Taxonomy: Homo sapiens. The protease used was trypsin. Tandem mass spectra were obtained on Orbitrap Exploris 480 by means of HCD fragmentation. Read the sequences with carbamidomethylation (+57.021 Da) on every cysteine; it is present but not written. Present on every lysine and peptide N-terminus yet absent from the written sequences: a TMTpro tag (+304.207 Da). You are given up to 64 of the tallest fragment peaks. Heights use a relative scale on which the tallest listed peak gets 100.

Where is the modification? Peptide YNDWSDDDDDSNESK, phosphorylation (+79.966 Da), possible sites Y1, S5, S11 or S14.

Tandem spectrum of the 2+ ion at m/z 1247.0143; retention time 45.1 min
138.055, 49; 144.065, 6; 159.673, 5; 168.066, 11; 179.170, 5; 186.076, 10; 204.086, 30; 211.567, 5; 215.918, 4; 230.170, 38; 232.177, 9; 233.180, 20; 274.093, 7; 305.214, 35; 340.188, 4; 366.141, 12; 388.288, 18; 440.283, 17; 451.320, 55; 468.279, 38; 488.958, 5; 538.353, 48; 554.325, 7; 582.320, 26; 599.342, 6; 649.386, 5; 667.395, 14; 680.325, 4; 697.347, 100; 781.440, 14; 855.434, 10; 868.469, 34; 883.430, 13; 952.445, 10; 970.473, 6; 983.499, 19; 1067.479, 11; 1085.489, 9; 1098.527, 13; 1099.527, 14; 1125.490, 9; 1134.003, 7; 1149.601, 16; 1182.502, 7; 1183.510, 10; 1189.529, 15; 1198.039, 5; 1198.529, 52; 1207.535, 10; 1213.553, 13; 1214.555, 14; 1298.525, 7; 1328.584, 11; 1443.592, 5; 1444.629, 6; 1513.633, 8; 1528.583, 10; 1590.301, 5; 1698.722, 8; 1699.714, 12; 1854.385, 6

The assignment to S5 agrees with b1 at 468.279, b2 at 582.320 and b3 at 697.347, while the assignment to Y1 does not. What is seen for y5 at 868.469, y6 at 983.499 and y8 at 1213.553 fits S5 and does not fit S11. Checked against y2 at 538.353, y5 at 868.469 and y6 at 983.499: S5 fits, no fit for S14. The modification resides on S5; written in full, YNDWS[Phospho]DDDDDSNESK.

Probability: 99%
Interpreted peaks: 305.21 whole tag, 440.28 a1, 451.32 y1, 468.28 b1, 538.35 y2, 554.33 a2, 582.32 b2, 649.39 y3-H2O, 667.40 y3, 680.33 b3-NH3, 697.35 b3, 781.44 y4, 855.43 a4, 868.47 y5, 883.43 b4, 952.45 b5-H3PO4, 983.50 y6, 1067.48 b6-H3PO4, 1098.53 y7, 1099.53 y7 iso1, 1182.50 b7-H3PO4, 1183.51 b7-H3PO4 iso1, 1198.04 parent-H3PO4++, 1213.55 y8, 1214.56 y8 iso1, 1328.58 y9, 1443.59 y10, 1698.72 y12-H3PO4, 1699.71 y12-H3PO4 iso1